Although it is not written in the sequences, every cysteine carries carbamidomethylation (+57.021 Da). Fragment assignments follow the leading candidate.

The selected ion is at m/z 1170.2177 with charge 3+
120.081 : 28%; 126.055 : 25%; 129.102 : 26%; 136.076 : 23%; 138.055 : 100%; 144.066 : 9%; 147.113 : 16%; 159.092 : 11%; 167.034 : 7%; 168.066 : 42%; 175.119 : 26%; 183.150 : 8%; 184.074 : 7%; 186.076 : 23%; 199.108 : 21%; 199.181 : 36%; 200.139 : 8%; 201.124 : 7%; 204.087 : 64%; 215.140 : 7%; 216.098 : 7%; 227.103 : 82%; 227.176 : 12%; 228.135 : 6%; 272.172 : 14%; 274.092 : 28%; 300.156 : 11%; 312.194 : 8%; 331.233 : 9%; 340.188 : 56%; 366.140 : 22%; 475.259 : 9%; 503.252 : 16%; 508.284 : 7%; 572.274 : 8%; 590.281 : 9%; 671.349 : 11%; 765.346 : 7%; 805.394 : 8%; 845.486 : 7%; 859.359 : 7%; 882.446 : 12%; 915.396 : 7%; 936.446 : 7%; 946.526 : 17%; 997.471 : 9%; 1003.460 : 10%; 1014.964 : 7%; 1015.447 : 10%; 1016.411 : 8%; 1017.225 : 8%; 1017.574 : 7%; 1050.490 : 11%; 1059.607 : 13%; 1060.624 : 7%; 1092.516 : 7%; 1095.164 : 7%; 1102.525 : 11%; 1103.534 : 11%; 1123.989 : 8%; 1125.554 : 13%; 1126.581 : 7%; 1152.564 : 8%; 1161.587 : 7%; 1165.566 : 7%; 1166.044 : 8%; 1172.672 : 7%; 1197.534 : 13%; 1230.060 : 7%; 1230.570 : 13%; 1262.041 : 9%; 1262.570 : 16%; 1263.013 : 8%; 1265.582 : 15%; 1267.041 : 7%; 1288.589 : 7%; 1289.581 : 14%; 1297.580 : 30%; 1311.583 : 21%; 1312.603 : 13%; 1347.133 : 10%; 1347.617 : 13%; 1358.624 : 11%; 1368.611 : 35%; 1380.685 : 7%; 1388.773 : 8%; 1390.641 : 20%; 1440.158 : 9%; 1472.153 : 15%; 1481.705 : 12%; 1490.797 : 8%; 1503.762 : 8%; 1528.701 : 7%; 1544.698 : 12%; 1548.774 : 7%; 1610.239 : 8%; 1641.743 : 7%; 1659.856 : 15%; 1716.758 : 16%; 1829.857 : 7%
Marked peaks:
mz,ion
175.119,y1 +R
882.446,y7
997.471,y8 +D
1125.554,y9 +K
1544.698,y13
1716.758,y15 +GD
915.396,y16(2+) +L
1014.964,y18(2+) +AQ
1050.490,y19(2+) +A
1123.989,y20(2+) +M[+15.9949]
1197.534,y21(2+) +F
1262.041,y22(2+) +E
1297.580,y23(2+) +A
1390.641,y25(2+) +SV
1472.153,y26(2+) +Y
1528.701,y27(2+) +I
1641.743,y29(2+) +PE
227.176,b2 +LI
1230.060,y22-CH4SO(2+)
1265.582,y23-CH4SO(2+)
1288.589,y23-H2O(2+)
1358.624,y25-CH4SO(2+)
1440.158,y26-CH4SO(2+)
199.181,a2
300.156,internal VAE
340.188,internal IPE
503.252,internal PEIY
590.281,internal PEIYS
120.081,imm F
136.076,imm Y
1230.570,y22-CH4SO(2+) isotope
Assignment: LIPEIYSVAEFM[+15.9949]AAQLGDCSGDKDNTFMTLR
Certainty: high, 99%
Modified residues: oxidation on M12 | Monoisotopic mass: 3507.6360 Da | Precursor mass error: -1.4 ppm | Explained intensity: 32% | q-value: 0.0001 | Observed mass: 3507.631 Da

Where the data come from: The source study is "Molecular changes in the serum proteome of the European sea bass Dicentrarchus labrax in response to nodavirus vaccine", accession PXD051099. Sample species: Dicentrarchus labrax. Recorded for this sample: material: blood serum. Digested with trypsin. The experiment used Orbitrap Exploris 480 as its mass spectrometer.